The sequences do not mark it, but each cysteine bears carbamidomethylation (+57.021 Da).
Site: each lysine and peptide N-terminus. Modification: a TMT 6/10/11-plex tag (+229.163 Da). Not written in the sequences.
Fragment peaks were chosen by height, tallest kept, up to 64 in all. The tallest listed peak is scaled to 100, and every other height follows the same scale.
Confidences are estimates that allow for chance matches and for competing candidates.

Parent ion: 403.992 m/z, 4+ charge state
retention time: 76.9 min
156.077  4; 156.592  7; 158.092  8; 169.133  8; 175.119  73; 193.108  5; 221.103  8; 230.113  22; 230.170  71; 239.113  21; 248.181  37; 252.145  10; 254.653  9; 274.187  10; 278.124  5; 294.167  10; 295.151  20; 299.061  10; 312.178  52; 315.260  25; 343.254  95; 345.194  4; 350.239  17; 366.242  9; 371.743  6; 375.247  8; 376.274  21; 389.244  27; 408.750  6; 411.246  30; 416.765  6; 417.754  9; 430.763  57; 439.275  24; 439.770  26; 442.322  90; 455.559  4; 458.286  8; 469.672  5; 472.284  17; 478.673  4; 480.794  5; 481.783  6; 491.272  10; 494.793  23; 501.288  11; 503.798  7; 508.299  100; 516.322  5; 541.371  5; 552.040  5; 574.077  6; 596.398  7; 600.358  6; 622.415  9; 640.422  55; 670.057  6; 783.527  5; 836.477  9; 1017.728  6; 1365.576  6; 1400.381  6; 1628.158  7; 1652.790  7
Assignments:
ion	m/z
y1 +R	175.119
y2 +H	312.178
y2++	156.592
y3 +V	411.246
y4 +P	508.299
y4++	254.653
y7 +TQV	836.477
b1 +L	343.254
b2 +V	442.322
b4 +PT	640.422
b5++ +H	389.244
b6++ +T	439.770
b7++ +Q	503.798
y1-NH3	158.092
y2-H2O	294.167
y2-NH3	295.151
y4-NH3	491.272
b4-H2O	622.415
b6-H2O++	430.763
b7-H2O++	494.793
a1	315.260
internal-TH-H2O	221.103
internal-TQ	230.113
internal-TH	239.113
whole tag	230.170
Match: LVPTHTQVPVHR (prob. 0.99)
PTMs: only the fixed ones; Formula: C70[13C]4H122N21[15N]O18; Theoretical neutral mass: 1611.9412 Da; Cleavages seen: 10 of 11; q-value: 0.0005; Protein: Sorting nexin-18 (SNX18, Q96RF0); Taxon: Homo sapiens; Precursor neutral mass: 1611.939 Da

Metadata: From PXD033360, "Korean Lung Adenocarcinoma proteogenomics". This one is from Homo sapiens. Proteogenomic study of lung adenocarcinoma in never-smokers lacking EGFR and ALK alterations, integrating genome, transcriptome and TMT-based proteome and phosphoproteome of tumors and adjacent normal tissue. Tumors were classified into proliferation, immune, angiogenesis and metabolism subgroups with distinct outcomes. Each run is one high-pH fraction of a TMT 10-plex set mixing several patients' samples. Conditions of this sample: material: lung tissue; clinical group: never-smoker lung adenocarcinoma without EGFR or ALK alteration; extract: tryptic peptides, high-pH reversed-phase fraction, global proteome; fraction: 12. Cleaved with trypsin. Spectra were recorded on Q Exactive using HCD fragmentation.